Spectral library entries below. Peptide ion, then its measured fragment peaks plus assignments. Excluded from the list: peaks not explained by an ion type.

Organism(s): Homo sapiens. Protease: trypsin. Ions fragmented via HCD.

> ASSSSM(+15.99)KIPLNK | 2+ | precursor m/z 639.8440
129.103;39 [y1-H2O]
130.087;10 [y1-NH3]
131.082;9 [a2]
147.113;28 [y1]
159.077;11 [b2]
228.098;13 [b3-H2O]
244.129;5 [y2-NH3]
261.157;43 [y2]
315.128;5 [b4-H2O]
325.187;5 [int PLN]
374.242;5 [y3]
454.267;9 [y4-NH3]
471.294;100 [y4]
473.772;4 [y8 2+]
517.289;11 [y9 2+]
560.804;21 [y10 2+]
584.379;12 [y5]
604.321;13 [y11 2+]
607.842;50 [precursor-CH4SO 2+]
630.834;13 [precursor-H2O 2+]
631.323;14 [precursor-NH3 2+]
695.307;11 [b7]
712.475;5 [y6]
790.376;9 [b8-H2O]
795.514;5 [y7-CH4SO]
808.387;44 [b8]
859.503;5 [y7]
946.551;5 [y8]
1018.529;10 [b10]
Reliability: 0.99

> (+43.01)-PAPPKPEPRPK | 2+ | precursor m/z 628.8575
129.102;14 [y1-H2O]
130.086;2 [y1-NH3]
141.066;13 [b1]
141.103;3 [int AP-CO]
147.113;4 [y1]
169.098;5 [int AP]
184.108;3 [a2]
212.103;15 [b2]
226.155;9 [y2-H2O]
309.156;2 [b3]
323.208;14 [int PPK]
362.212;3 [y6 2+]
426.259;5 [y7 2+]
474.785;10 [y8 2+]
497.320;12 [y4]
514.799;3 [y9-NH3 2+]
523.312;100 [y9 2+]
549.305;4 [int PPKPE]
558.830;4 [y10 2+]
620.340;4 [precursor-NH3 2+]
723.416;30 [y6]
851.511;5 [y7]
948.564;27 [y8]
1013.562;2 [b9]
1045.617;20 [y9]
1116.651;2 [y10]
Reliability: 0.99